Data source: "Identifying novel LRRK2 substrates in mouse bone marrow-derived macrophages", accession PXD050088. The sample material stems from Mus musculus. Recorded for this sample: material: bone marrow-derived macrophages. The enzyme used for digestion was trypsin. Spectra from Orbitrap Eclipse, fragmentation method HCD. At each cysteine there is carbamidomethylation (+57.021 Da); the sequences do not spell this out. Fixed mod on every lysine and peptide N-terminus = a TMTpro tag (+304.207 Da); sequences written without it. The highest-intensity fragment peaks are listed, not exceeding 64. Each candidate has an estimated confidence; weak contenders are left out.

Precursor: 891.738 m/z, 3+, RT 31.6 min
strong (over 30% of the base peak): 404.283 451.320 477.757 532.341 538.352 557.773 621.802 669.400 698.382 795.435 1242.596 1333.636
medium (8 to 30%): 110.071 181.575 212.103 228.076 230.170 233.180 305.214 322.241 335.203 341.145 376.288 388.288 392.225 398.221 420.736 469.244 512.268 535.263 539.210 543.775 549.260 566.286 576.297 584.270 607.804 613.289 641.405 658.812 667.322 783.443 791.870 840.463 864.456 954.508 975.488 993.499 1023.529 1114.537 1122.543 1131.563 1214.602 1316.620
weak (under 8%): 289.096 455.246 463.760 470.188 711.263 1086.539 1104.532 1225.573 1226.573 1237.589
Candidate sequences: {"VQHNGNCQPNEES(+79.97)PCSK": "99%"}
Molecular formula: C93[13C]14H172N29[15N]4O40PS2 | Bond coverage: 13 of 16 | Protein match: Splicing regulatory glutamine/lysine-rich protein 1 (Srek1, Q8BZX4) | Residues: 474-490 | Taxon: Mus musculus | Order not shown by the fragments: P9-E11, E12-S13
Peak labels:
y4 795.435
b2 532.341
y2 538.352
y1 451.320
b1 404.283
b3 669.400
b8 1242.596
b7(2+) 557.773
b8(2+) 621.802
y9-H3PO4 1333.636
y3 698.382
b6(2+) 477.757
whole tag 305.214
y6-H3PO4 993.499
b4 783.443
b4(2+) 392.225
y5-H3PO4 864.456
int PN 212.103
b6 954.508
y9-H3PO4(2+) 667.322
b5(2+) 420.736
int PNE 341.145
imm H 110.071
b7 1114.537
a1 376.288
a3 641.405
y4(2+) 398.221
b3(2+) 335.203
b5 840.463
b8-NH3(2+) 613.289
a8 1214.602
b7-NH3(2+) 549.260
y7-H3PO4 1122.543
b11(2+) 791.870
b6-NH3(2+) 469.244
a7 1086.539
b8-NH3 13C 1226.573
b8-NH3 1225.573
int PNEE 470.188
int CQ 289.096